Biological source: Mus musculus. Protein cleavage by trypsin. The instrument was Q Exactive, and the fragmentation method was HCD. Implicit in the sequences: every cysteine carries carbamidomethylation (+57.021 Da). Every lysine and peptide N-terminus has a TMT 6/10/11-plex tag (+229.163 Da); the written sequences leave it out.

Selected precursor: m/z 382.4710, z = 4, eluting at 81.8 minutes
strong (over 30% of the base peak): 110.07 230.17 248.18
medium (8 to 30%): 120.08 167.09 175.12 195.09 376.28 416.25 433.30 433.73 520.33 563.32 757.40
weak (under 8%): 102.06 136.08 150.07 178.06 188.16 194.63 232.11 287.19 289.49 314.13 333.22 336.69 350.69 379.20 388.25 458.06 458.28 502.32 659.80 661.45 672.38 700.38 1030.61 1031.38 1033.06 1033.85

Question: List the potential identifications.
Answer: {"WFHGHLSGK": 0.99}

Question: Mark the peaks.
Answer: 110.07 [imm(H)] | 230.17 [whole tag] | 120.08 [imm(F)] | 433.30 [y2] | 167.09 [int HG-CO] | 376.28 [y1] | 520.33 [y3] | 416.25 [b1] | 757.40 [b4] | 195.09 [int HG] | 563.32 [b2] | 700.38 [b3] | 388.25 [a1] | 672.38 [a3] | 350.69 [b3++] | 379.20 [b4++] | 502.32 [y3-H2O]

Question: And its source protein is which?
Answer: Tyrosine-protein phosphatase non-receptor type 11 (Ptpn11, P35235), residues 112 to 120.

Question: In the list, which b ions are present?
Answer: b1, b2, b3 and b4.

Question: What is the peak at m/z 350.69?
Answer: The peak at m/z 350.69 is assigned to b3++, which represents the first 3 residues (WFH), charge 2+.